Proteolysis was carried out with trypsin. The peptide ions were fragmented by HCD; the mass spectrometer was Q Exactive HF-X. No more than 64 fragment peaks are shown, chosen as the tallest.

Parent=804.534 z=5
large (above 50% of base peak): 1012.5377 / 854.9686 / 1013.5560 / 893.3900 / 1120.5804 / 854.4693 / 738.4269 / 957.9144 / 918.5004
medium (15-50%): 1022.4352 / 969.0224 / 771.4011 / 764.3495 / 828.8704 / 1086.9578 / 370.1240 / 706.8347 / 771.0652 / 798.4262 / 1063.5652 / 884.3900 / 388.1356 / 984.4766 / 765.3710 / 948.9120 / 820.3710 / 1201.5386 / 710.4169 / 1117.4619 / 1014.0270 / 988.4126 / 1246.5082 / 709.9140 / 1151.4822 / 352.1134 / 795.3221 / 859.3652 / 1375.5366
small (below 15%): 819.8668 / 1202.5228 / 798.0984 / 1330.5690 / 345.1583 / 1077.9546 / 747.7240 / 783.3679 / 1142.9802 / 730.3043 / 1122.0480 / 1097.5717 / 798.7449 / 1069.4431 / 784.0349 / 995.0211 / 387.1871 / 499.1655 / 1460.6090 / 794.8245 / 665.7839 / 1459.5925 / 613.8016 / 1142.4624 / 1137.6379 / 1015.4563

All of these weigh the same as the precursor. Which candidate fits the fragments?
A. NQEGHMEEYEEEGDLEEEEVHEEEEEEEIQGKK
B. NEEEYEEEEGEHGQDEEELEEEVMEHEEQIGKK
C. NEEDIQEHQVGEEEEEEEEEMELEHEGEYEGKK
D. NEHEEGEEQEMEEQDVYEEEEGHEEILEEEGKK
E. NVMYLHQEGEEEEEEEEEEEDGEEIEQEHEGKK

Selected: E, NVMYLHQEGEEEEEEEEEEEDGEEIEQEHEGKK.

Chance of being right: 99%
Matched peaks:
345.1583	b3
370.1240	internal EEE-18
388.1356	internal EEE
613.8016	y10^2+
665.7839	b11^2+
706.8347	y12^2+
730.3043	b12^2+
764.3495	y13^2+
794.8245	b13^2+
795.3221	b13^2+ isotope
819.8668	y14-18^2+
820.3710	y14-17^2+
828.8704	y14^2+
859.3652	b14^2+
884.3900	y15-18^2+
893.3900	y15^2+
948.9120	y16-18^2+
957.9144	y16^2+
984.4766	y8
988.4126	b16^2+
1015.4563	b8
1022.4352	y17^2+
1077.9546	y18-18^2+
1086.9578	y18^2+
1097.5717	y9
1142.4624	y19-18^2+
1142.9802	y19-17^2+
1151.4822	y19^2+
1201.5386	b10
1330.5690	b11
1459.5925	b12